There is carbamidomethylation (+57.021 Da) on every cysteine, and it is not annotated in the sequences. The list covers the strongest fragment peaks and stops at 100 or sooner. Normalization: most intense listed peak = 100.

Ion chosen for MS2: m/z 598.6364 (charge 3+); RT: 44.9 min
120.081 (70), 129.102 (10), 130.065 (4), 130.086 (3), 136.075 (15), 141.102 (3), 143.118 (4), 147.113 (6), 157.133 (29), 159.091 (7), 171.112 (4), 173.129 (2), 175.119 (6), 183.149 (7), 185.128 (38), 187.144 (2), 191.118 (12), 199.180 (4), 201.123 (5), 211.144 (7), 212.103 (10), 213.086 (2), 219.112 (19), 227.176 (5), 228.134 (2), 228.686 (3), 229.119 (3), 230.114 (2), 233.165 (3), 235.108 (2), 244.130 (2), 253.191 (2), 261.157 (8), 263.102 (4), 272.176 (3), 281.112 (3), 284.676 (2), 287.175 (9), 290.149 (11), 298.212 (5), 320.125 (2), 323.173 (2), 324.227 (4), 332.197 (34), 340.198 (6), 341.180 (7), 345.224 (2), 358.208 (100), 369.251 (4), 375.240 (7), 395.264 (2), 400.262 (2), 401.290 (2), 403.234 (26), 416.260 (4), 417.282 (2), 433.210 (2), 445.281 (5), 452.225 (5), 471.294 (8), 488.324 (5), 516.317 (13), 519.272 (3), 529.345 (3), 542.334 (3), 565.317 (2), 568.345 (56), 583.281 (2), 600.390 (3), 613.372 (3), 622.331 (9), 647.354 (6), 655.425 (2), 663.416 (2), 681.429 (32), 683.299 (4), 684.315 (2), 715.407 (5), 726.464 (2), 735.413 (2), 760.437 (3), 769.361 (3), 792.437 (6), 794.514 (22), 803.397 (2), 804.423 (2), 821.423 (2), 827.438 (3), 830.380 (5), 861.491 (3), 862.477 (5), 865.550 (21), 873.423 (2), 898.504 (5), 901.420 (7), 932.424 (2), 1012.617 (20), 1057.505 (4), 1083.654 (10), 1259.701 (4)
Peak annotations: b3-18(2+) at 120.081, immonium Y at 136.075, immonium W at 159.091, y1 at 175.119, y3 at 345.224, y7(2+) at 358.208, y4 at 416.260, y5 at 529.345, b6 at 583.281, y7 at 715.407, b7 at 769.361, y8 at 862.477, b8 at 932.424
Leading candidate: KAGNPDWYFN(+0.98)ALAGLR - 0.98
Formula: C83H120N22O23; Monoisotopic mass: 1792.8897 Da; Precursor error: -1.3 ppm

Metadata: Peptides were produced with trypsin as the protease. Instrument = Q Exactive HF; fragmentation = HCD.